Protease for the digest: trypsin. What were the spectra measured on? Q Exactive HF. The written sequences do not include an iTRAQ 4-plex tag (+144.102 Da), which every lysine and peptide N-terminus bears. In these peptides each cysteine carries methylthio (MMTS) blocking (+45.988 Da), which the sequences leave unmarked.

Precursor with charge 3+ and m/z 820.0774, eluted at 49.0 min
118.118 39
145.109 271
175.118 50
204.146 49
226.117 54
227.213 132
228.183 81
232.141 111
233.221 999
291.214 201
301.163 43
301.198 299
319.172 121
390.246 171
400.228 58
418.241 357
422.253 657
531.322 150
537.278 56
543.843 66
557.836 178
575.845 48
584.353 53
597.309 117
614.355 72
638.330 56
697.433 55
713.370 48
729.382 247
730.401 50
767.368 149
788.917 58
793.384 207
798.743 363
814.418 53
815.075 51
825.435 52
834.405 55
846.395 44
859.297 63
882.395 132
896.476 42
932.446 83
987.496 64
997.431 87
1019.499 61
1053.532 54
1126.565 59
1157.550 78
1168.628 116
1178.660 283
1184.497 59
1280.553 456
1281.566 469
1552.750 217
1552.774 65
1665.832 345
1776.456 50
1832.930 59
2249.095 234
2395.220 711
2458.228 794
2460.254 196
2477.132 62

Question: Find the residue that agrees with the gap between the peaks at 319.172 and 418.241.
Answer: Peak-to-peak difference 99.069; matches valine (V), residue mass 99.068.

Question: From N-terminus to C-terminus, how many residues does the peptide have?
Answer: Residues: 17.

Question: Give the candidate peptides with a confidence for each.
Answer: SSVLM(+15.99)DIKPWDDETDMK (prob. 0.99)

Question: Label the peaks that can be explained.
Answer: 422.253: y2+, 1281.566: y9+ isotope, 1280.553: y9+, 798.743: precursor-CH4SO+++, 418.241: b3+, 1665.832: y11+, 1178.660: b8+, 145.109: intact tag, 729.382: b6-CH4SO+, 1552.750: y10+, 793.384: b6+, 291.214: y1+, 390.246: a3+, 531.322: b4+, 767.368: y5+, 882.395: y6+, 319.172: b2+, 232.141: b1+, 997.431: y7+, 788.917: b11++, 400.228: b3-H2O+, 638.330: y4+, 537.278: y3+, 204.146: a1+, 301.163: b2-H2O+

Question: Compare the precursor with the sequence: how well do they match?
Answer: The expected m/z is 820.0784, making the error -1.2 ppm.